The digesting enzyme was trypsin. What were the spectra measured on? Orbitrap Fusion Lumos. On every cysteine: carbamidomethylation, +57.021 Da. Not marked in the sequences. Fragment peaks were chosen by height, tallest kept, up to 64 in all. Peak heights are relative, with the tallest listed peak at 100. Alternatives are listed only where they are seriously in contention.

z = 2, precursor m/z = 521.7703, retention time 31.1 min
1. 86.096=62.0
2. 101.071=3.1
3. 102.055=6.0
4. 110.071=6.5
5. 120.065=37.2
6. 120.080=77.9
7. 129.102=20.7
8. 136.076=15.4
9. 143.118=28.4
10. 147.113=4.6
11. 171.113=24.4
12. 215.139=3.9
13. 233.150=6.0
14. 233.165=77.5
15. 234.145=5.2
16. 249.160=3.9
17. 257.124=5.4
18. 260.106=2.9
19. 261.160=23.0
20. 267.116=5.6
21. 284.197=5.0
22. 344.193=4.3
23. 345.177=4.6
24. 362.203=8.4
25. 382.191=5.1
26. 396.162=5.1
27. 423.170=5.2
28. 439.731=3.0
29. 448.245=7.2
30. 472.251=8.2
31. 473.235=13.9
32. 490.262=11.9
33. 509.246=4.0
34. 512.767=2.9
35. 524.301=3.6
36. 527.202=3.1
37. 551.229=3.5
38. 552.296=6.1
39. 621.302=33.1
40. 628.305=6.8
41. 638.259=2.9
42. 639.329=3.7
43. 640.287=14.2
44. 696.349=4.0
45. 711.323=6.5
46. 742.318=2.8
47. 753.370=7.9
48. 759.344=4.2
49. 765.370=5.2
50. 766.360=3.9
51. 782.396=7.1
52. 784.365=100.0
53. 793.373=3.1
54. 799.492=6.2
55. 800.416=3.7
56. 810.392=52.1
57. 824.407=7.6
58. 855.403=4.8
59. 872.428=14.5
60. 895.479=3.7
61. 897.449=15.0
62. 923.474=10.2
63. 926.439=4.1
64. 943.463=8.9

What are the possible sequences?
VALMHSGNLT (confident, 99%)

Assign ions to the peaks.
immonium L/I at 86.096, y1-H2O at 102.055, immonium H at 110.071, y1 at 120.065, a2 at 143.118, b2 at 171.113, y2-H2O at 215.139, y2 at 233.150, b3 at 284.197, internal LMH at 382.191, internal HSGN at 396.162, y5-H2O at 473.235, precursor-H2O²⁺ at 512.767, a5 at 524.301, b5 at 552.296, y6 at 628.305, b6 at 639.329, b7 at 696.349, y7-NH3 at 742.318, y7 at 759.344, a8 at 782.396, b8 at 810.392, y8-NH3 at 855.403, y8 at 872.428, a9 at 895.479, b9 at 923.474, y9-NH3 at 926.439, y9 at 943.463